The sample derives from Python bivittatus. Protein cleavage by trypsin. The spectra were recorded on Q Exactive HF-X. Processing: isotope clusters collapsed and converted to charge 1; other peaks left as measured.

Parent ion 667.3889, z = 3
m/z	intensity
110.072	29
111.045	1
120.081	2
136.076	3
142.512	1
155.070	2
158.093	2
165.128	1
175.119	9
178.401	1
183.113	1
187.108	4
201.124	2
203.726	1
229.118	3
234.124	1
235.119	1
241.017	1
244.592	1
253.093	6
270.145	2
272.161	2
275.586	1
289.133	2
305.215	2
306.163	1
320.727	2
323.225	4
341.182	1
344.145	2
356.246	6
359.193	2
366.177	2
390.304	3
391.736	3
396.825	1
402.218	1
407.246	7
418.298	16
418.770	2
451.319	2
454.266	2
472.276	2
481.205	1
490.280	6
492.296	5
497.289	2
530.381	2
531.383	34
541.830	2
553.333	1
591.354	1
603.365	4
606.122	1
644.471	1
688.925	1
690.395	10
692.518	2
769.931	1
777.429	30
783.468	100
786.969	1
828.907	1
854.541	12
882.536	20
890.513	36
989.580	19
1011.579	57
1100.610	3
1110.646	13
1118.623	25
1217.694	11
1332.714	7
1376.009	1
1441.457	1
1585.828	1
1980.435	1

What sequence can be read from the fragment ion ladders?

The precursor ion (m/z 667.3889, charge 3+) has a neutral mass of 1999.145 Da.

y series, read from the C-terminus, beginning at water plus a proton (19.018):
y1 175.119: +156.101 = R
y2 306.163: +131.044 = M
y4 490.280: +184.117 = a gap consistent with A + L/I
y5 603.365: +113.085 = L/I
y6 690.395: +87.030 = S
y7 777.429: +87.034 = S
y8 890.513: +113.084 = L/I
y9 989.580: +99.067 = V
y10 1118.623: +129.043 = E
y11 1217.694: +99.071 = V
y12 1332.714: +115.020 = D
How far from the last y ion to MH+? 667.44 = an unread stretch

b ladder (N-terminus first), start = proton (1.007):
b1 418.298: +417.291 = L/I with the terminal +304.21
b2 531.383: +113.085 = L/I
b4 783.468: +252.085 = a gap consistent with D + H
b5 882.536: +99.068 = V
b6 1011.579: +129.043 = E
b7 1110.646: +99.067 = V

The complement of y 1332.714 lies 137.06 from b 531.383: H

The steps fix [+304.2071]-LLHDVEVLSSL<gap 184.117>MR, where a mass stands for residues that they leave open. I and L are not distinguished.

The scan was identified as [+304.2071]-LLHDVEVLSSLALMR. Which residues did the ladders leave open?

- AL: calculated 184.121, observed 184.117
Total: 1999.146 Da calculated, 1999.145 Da from the precursor.

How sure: 99%
Matched peaks: y1+ 175.119; y2+ 306.163; y4+ 490.280; y5+ 603.365; y6+ 690.395; y7+ 777.429; y8+ 890.513; y9+ 989.580; y10+ 1118.623; y11+ 1217.694; y12+ 1332.714; b1+ 418.298; b2+ 531.383; b4+ 783.468; b5+ 882.536; b6+ 1011.579; b7+ 1110.646; y1-NH3+ 158.093; y2-NH3+ 289.133; y3-NH3+ 402.218; y10-H2O+ 1100.610; b6-H2O++ 497.289; a1+ 390.304; a5+ 854.541; int. LS-H2O 183.113; int. LS 201.124; int. VE 229.118; int. HD 253.093; int. SLA 272.161; int. DVE 344.145; int. SSLA 359.193; int. LHD 366.177; int. HDVE 481.205; imm. H 110.072; tag ion 305.215